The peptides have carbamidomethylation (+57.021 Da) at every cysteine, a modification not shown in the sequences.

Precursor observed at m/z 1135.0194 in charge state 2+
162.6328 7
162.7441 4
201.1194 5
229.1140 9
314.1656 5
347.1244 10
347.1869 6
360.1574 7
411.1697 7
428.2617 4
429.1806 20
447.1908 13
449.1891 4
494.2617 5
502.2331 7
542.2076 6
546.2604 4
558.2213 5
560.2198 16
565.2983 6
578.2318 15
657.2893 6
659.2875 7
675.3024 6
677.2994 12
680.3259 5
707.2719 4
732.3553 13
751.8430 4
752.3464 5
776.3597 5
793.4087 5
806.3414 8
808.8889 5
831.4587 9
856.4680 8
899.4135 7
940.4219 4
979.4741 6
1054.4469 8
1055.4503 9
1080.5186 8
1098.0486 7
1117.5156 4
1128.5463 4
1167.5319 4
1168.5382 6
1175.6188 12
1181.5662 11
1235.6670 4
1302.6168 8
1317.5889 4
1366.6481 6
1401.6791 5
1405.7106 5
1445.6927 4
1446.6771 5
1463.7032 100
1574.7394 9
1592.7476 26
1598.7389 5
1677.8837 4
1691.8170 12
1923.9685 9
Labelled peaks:
  494.2617 y4
  565.2983 y5 +A
  680.3259 y6 +D
  793.4087 y7 +L
  979.4741 y9 +GE
  1080.5186 y10 +T
  1181.5662 y11 +T
  1366.6481 y13 +GQ
  1463.7032 y14 +P
  732.3553 y14^2+
  1592.7476 y15 +E
  1691.8170 y16 +V
  360.1574 b3 +EVM
  447.1908 b4 +S
  578.2318 b5 +M
  677.2994 b6 +V
  806.3414 b7 +E
  1445.6927 y14-H2O
  1446.6771 y14-NH3
  1574.7394 y15-H2O
  429.1806 b4-H2O
  560.2198 b5-H2O
  659.2875 b6-H2O
  449.1891 int VMSM
Putative peptide: EVMSMVEPGQTTGELDAFAEK
Certainty: near certain, 99%
Next best: none
Mods: none; Formula: C96H153N23O36S2; Theoretical neutral mass: 2268.0290 Da; Matched intensity: 57%; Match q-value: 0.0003

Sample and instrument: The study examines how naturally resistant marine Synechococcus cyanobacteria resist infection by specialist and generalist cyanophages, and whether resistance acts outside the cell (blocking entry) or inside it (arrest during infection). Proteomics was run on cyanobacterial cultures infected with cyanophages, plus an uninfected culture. The sample: organism: Synechococcus; treatment: cyanophage infection. Peptides were generated by digestion with trypsin. How were the spectra acquired? On Q Exactive, using HCD.